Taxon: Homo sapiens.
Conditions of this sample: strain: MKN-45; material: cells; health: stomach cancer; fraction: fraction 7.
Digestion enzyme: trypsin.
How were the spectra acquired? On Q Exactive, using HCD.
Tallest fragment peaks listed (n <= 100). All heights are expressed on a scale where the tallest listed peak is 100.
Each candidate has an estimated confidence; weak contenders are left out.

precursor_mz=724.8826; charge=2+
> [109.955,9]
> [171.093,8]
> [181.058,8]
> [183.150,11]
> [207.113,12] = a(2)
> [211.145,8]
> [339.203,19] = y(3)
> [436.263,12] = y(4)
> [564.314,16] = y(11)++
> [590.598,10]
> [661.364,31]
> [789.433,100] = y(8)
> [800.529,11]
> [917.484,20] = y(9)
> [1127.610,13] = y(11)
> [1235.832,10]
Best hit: SFSPLQPGQAPTGR[Label:13C(6)] (strong)
Precursor mass error: -0.6 ppm | Explained intensity: 65% | Bonds covered: 5 of 13 | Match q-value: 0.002 | Taxon: Homo sapiens